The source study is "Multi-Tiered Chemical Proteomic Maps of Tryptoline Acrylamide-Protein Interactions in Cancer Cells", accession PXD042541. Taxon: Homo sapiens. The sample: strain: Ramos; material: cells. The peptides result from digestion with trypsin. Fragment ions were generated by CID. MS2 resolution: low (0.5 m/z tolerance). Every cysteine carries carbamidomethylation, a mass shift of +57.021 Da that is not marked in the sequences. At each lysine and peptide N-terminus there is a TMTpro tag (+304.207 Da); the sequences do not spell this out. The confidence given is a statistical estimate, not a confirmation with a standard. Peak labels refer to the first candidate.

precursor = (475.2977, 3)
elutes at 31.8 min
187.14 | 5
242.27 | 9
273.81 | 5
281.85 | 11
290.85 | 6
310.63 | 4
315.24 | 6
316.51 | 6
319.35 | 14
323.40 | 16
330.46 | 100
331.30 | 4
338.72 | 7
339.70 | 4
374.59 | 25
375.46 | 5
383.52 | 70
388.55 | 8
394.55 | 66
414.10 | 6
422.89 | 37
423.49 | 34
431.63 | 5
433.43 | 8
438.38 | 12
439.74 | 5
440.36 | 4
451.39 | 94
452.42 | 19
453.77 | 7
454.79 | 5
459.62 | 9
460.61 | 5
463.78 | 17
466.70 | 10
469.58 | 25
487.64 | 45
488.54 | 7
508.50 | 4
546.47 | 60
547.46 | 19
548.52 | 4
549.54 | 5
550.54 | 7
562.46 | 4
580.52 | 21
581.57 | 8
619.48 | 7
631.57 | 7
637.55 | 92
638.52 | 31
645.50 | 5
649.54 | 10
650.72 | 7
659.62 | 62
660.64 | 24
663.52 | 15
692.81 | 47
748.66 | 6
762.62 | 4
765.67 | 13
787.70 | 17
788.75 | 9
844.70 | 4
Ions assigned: 451.39 [y1+ +K]; 580.52 [y2+ +E]; 290.85 [y2++]; 637.55 [y3+ +G]; 319.35 [y3++]; 765.67 [y4+ +Q]; 383.52 [y4++]; 546.47 [b2+ +QI]; 659.62 [b3+ +L]; 787.70 [b4+ +Q]; 394.55 [b4++]; 844.70 [b5+ +G]; 422.89 [b5++]; 487.64 [b6++ +E]; 562.46 [y2-H2O+]; 619.48 [y3-H2O+]; 374.59 [y4-H2O++]; 631.57 [a3+]; 469.58 [parent-H2O+++]; 452.42 [y1+ iso1]; 547.46 [b2+ iso1]; 581.57 [y2+ iso1]; 638.52 [y3+ iso1]; 660.64 [b3+ iso1]; 788.75 [b4+ iso1]
Leading candidate: QILQGEK
Posterior probability: 0.99
Could also be: none
PTMs: only the fixed ones
Molecular formula: C51[13C]14H112N12[15N]4O18
Calculated mass: 1422.8692 Da
Matched intensity: 64%
Protein match: Signal transducer and activator of transcription 6 (STAT6, P42226)
Location: 101-107